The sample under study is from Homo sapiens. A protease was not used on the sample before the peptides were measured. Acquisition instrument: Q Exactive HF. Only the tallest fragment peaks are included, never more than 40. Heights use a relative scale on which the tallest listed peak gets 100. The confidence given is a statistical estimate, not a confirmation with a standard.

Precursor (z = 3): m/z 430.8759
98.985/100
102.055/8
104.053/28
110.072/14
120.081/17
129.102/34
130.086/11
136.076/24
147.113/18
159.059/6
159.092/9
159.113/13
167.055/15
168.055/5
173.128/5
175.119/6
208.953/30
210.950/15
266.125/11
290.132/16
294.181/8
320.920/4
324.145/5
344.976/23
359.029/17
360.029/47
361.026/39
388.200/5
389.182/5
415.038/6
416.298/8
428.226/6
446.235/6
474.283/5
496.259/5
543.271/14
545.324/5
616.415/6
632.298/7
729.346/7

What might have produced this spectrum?
1. RTSTADYAMFK (near certain, 99%)

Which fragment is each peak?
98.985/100 unassigned
102.055/8 unassigned
104.053/28 immonium M
110.072/14 unassigned
120.081/17 immonium F
129.102/34 y1-H2O
130.086/11 y1-NH3
136.076/24 immonium Y
147.113/18 y1
159.059/6 unassigned
159.092/9 unassigned
159.113/13 unassigned
167.055/15 unassigned
168.055/5 unassigned
173.128/5 unassigned
175.119/6 unassigned
208.953/30 unassigned
210.950/15 unassigned
266.125/11 unassigned
290.132/16 int. TST
294.181/8 y2
320.920/4 unassigned
324.145/5 unassigned
344.976/23 unassigned
359.029/17 unassigned
360.029/47 unassigned
361.026/39 unassigned
388.200/5 unassigned
389.182/5 b7-H2O^2
415.038/6 unassigned
416.298/8 unassigned
428.226/6 b4-H2O
446.235/6 b4
474.283/5 unassigned
496.259/5 y4
543.271/14 unassigned
545.324/5 unassigned
616.415/6 unassigned
632.298/7 b6
729.346/7 unassigned